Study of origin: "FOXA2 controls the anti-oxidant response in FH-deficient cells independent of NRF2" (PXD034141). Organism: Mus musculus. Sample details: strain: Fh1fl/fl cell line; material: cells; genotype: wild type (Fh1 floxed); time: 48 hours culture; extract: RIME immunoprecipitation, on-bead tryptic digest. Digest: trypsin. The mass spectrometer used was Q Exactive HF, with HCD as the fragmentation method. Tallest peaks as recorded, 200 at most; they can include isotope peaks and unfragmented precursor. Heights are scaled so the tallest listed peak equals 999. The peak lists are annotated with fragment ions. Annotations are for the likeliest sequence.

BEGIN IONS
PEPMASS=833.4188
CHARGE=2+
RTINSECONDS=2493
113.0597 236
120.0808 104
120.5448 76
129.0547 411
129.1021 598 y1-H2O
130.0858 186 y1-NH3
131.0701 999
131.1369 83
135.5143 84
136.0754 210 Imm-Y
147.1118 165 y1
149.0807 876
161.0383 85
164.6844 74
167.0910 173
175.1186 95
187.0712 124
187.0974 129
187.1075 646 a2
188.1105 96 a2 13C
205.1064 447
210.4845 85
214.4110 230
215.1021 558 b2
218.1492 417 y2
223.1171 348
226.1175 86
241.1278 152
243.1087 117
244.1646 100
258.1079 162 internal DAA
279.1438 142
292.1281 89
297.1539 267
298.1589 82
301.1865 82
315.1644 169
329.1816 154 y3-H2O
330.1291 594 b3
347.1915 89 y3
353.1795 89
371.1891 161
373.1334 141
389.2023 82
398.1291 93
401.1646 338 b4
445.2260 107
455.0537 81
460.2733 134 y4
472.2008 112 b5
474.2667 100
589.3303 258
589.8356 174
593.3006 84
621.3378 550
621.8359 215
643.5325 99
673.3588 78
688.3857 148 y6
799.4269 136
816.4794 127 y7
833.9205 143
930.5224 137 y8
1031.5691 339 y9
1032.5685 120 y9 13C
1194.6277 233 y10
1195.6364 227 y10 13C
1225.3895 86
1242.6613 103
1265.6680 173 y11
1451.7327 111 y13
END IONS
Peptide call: DVDAAYTNKVELEAK
Conf.: 99%
Other possibilities: none found
Molecular formula: C72H116N18O27; Error: -1.6 ppm; Intensity explained: 41%; Bond coverage: 12 of 14; Protein match: Keratin, type II cytoskeletal 7 (Krt7, Q9DCV7); Organism: Mus musculus; Neutral mass: 1664.823 Da